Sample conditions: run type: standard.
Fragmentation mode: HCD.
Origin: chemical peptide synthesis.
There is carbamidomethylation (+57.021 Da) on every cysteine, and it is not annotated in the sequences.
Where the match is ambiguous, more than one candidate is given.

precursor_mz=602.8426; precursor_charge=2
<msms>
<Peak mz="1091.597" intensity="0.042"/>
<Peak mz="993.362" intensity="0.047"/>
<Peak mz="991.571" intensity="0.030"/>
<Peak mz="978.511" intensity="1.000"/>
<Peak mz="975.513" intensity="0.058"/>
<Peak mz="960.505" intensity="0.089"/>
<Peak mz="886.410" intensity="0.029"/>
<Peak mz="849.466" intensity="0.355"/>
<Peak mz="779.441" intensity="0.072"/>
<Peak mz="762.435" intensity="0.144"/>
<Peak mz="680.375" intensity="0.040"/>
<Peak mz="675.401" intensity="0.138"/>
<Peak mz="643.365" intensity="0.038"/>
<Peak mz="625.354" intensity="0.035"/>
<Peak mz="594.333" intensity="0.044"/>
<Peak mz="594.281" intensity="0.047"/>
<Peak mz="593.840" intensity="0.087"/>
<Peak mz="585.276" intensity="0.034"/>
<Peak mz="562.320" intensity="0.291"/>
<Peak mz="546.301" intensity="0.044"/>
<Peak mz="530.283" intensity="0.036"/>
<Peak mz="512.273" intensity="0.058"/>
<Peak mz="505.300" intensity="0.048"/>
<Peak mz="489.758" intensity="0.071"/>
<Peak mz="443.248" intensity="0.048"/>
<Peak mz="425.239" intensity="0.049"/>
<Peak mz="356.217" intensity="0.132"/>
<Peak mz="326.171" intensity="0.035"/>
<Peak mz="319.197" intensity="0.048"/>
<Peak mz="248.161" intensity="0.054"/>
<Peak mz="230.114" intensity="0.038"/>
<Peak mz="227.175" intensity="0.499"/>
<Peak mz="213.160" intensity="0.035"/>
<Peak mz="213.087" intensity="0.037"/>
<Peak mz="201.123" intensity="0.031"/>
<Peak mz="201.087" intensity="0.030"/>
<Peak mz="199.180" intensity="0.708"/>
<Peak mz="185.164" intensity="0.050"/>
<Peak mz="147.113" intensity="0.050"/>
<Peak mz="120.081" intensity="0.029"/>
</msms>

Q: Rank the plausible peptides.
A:
1) LIESSLGSVATK, 0.99

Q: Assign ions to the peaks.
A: 147.113: y1; 248.161: y2; 319.197: y3; 505.300: y5; 562.320: y6; 675.401: y7; 762.435: y8; 849.466: y9; 425.239: y9^2; 978.511: y10; 489.758: y10^2; 1091.597: y11; 546.301: y11^2; 227.175: b2; 356.217: b3; 443.248: b4; 530.283: b5; 643.365: b6; 960.505: y10-18; 512.273: b5-18; 625.354: b6-18; 199.180: a2; 593.840: precursor-18^2; 594.333: precursor-17^2; 201.123: int SL

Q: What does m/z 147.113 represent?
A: Assignment for m/z 147.113: y1, i.e. the last residue (K), charge 1+.